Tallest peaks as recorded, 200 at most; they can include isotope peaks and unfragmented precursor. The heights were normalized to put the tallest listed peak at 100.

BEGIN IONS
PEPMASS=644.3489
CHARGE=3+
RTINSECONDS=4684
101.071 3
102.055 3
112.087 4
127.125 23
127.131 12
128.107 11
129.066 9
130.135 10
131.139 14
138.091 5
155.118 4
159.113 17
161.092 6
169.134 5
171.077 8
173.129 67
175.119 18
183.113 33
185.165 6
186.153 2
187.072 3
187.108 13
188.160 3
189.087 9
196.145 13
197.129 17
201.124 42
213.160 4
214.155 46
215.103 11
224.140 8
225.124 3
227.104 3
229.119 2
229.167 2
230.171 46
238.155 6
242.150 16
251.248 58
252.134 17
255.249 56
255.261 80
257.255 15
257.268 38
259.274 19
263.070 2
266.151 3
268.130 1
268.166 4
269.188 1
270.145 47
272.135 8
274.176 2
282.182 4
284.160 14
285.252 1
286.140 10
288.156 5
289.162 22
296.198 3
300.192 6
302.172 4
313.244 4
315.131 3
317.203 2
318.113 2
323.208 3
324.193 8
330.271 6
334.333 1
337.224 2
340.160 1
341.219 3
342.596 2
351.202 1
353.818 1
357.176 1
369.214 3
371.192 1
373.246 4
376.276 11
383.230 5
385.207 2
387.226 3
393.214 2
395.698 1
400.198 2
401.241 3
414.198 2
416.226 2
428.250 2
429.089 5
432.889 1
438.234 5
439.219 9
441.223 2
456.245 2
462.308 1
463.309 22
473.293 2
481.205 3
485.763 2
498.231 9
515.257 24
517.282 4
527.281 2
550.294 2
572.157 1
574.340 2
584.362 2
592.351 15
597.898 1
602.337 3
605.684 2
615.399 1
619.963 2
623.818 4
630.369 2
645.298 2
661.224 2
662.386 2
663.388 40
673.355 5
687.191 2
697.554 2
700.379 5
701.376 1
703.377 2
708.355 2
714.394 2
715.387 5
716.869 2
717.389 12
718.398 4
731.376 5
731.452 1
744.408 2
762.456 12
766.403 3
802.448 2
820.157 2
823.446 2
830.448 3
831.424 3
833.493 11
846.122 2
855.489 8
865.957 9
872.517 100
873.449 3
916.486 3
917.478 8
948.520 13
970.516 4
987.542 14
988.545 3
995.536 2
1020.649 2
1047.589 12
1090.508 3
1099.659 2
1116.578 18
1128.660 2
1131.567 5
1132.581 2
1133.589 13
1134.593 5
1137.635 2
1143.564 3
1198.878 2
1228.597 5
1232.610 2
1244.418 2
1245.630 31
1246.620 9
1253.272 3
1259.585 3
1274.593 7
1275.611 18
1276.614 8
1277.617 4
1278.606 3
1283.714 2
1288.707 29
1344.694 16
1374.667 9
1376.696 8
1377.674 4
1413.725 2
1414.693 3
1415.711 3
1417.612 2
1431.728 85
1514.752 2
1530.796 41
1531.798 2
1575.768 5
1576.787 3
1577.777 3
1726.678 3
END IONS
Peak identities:
m/z 175.119: y1 +R
m/z 289.162: y2 +N
m/z 515.257: y4 +PE
m/z 872.517: y5 +K(tmt)
m/z 987.542: y6 +D
m/z 1116.578: y7 +E
m/z 1245.630: y8 +E
m/z 1344.694: y9 +V
m/z 1431.728: y10 +S
m/z 1530.796: y11 +V
m/z 865.957: y13^2 +SL
m/z 916.486: y14^2 +T
m/z 201.124: b2 +VT
m/z 288.156: b3 +S
m/z 401.241: b4 +L
m/z 272.135: y2-17
m/z 400.198: y3-18
m/z 498.231: y4-17
m/z 855.489: y5-17
m/z 428.250: y5-17^2
m/z 970.516: y6-17
m/z 485.763: y6-17^2
m/z 1228.597: y8-17
m/z 1413.725: y10-18
m/z 1414.693: y10-17
m/z 183.113: b2-18
m/z 270.145: b3-18
m/z 383.230: b4-18
m/z 700.379: b11-17^2
m/z 173.129: a2
m/z 373.246: a4
m/z 159.113: int(VS-28)
m/z 161.092: int(TS-28)
m/z 171.077: int(TS-18)
m/z 185.165: int(LV-28)
m/z 187.108: int(VS)
m/z 189.087: int(TS)
m/z 213.160: int(LV)
m/z 227.104: int(PE)
m/z 229.119: int(VE)
m/z 282.182: int(SLV-18)
m/z 284.160: int(TSL-18)
m/z 300.192: int(SLV)
m/z 302.172: int(TSL)
m/z 387.226: int(SLVS)
m/z 473.293: int(DK(tmt))
m/z 584.362: int(K(tmt)PE)
m/z 602.337: int(EDK(tmt))
m/z 731.376: int(EEDK(tmt))
m/z 102.055: immonium E
m/z 112.087: immonium R-17
m/z 230.171: intact tag
m/z 127.125: tag reporter
m/z 127.131: tag reporter
m/z 130.135: tag reporter
m/z 131.139: tag reporter
m/z 988.545: y6+i
m/z 1531.798: y11+i
Ranked matches:
* VTSLVSVEEDK(tmt)PENR, probability 0.99
PTMs: a TMT 6/10/11-plex tag on K11
Explained intensity: 47%
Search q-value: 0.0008
Precursor neutral mass: 1930.025 Da

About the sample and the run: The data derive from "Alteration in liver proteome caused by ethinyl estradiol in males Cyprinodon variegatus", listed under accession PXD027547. Taxonomy: Cyprinodon variegatus. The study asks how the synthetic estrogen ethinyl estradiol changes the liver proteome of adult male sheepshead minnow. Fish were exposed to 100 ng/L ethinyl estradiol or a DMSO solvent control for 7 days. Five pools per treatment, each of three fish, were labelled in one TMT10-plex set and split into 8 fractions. Sample details: run type: fraction series; material: liver; sex: male; TMT mix: 5 ethinyl estradiol 100 ng/L pools and 5 solvent control (DMSO) pools; time: 7 days exposure. Protease used: trypsin. Spectrometer: LTQ Orbitrap Elite.